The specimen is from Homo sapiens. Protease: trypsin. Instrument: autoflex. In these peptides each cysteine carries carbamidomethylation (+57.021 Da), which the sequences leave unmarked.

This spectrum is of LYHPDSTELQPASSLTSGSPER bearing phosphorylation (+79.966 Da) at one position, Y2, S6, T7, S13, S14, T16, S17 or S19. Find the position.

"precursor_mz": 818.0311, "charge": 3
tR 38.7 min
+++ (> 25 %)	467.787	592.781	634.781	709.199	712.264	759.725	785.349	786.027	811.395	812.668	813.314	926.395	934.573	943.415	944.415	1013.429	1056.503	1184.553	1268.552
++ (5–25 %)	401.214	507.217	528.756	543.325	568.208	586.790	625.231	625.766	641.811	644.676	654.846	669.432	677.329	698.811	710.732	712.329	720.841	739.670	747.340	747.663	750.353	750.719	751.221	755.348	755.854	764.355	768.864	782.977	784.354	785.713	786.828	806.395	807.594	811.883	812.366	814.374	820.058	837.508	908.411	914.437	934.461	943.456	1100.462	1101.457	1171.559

On the basis of y4 at 568.208, y5 at 625.231 and b17++ at 914.437, the site that fits is S19, not S17. Modification at S19 explains y5 at 625.231, y6 at 712.264 and b17++ at 914.437; modification at T16 does not. Localization to S19 is in line with y6 at 712.264, y7 at 813.314 and y8 at 926.395; localization to S14 is not. The peptide is LYHPDSTELQPASSLTSGS[Phospho]PER; the site is S19.

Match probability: 98%
Peak labels:
401.21 y3
507.22 y9++
528.76 b9++
568.21 y4
592.78 b10++
625.23 y5
625.77 y12-H2O++
634.78 y12++
698.81 y13++
712.26 y6
755.35 y14++
755.85 y14++ M+1
811.40 b15-H2O++
811.88 b15-NH3++
812.37 precursor-NH3+++
813.31 y7
814.37 b7
914.44 b17++
926.40 y8
943.42 b8
944.42 b8 M+1
1013.43 y9
1056.50 b9
1100.46 y10
1101.46 y10 M+1
1184.55 b10
1268.55 y12